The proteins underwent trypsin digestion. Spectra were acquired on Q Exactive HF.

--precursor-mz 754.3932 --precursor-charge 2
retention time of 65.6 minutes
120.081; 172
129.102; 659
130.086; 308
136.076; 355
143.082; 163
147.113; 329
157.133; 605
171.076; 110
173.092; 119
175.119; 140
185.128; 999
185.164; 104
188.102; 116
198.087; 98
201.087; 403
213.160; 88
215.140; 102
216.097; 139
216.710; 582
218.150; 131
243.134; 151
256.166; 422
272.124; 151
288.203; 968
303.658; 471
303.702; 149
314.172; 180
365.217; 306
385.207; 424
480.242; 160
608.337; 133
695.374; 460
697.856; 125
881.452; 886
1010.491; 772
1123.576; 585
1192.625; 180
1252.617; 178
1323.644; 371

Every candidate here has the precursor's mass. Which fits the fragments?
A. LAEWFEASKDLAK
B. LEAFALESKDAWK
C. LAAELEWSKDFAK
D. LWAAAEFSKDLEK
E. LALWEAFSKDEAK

C: LAAELEWSKDFAK.

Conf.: near certain, 99%
Peak identities: {"185.128": "b2", "881.452": "y7", "1010.491": "y8", "129.102": "y1-H2O", "157.133": "a2", "1123.576": "y9", "695.374": "y6", "385.207": "b4", "256.166": "b3", "201.087": "int. AE", "1323.644": "y11", "147.113": "y1", "130.086": "y1-NH3", "365.217": "y3", "314.172": "int. AEL", "1252.617": "y10", "120.081": "imm(F)", "143.082": "int. AA", "480.242": "y4", "243.134": "int. EL", "272.124": "int. AAE", "608.337": "y5", "218.150": "y2", "697.856": "y12++", "173.092": "int. AE-CO", "215.140": "int. EL-CO"}